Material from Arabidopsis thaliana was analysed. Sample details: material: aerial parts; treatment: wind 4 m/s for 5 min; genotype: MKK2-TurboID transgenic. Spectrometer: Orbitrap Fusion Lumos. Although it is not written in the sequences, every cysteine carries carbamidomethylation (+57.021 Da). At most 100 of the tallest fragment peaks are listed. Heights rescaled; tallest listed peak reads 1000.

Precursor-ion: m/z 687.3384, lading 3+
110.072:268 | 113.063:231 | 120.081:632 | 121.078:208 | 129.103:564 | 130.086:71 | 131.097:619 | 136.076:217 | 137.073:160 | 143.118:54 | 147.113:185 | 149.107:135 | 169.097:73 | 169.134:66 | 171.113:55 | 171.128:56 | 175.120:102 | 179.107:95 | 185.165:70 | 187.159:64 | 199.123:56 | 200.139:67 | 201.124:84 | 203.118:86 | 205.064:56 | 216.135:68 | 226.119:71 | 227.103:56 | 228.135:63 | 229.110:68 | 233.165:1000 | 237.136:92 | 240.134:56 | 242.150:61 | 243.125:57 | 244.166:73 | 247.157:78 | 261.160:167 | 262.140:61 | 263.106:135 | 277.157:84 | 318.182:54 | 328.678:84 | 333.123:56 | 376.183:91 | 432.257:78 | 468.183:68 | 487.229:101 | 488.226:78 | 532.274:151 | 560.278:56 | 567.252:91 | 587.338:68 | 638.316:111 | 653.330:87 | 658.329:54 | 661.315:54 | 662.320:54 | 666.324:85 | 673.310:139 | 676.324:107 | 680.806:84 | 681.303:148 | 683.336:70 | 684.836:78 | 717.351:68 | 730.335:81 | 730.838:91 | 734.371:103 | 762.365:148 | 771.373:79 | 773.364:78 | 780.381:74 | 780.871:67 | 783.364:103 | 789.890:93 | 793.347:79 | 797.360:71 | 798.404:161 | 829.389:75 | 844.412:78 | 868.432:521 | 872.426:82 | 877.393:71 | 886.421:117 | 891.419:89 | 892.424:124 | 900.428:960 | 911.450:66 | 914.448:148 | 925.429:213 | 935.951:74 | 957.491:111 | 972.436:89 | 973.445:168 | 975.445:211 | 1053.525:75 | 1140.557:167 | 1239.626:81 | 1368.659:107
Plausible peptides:
1) FIGM[Oxidation]QVEVSKYTEGVNDK | confident, 99%
Modifications: oxidation on M4
Molecular formula: C90H142N22O31S
Explained intensity: 47%
Backbone bonds with an ion: 16 of 17
Taxon: Arabidopsis thaliana
Observed mass: 2058.993 Da
Marked peaks: {"imm F": 120.08, "y1-H2O": 129.10, "y1-NH3": 130.09, "imm Y": 136.08, "y1": 147.11, "a2": 233.17, "b2": 261.16, "y2": 262.14, "b3": 318.18, "int GM[Oxidation]Q": 333.12, "y3": 376.18, "y5": 532.27, "y17(3+)": 638.32, "y6": 661.32, "y12-NH3(2+)": 676.32, "y12(2+)": 684.84, "y13(2+)": 734.37, "y7": 762.37, "y14-NH3(2+)": 789.89, "y14(2+)": 798.40, "y16-CH4SO(2+)": 868.43, "b16-NH3(2+)": 891.42, "y16(2+)": 900.43, "y8": 925.43, "y9": 1053.53, "y10": 1140.56, "y11": 1239.63, "y12": 1368.66}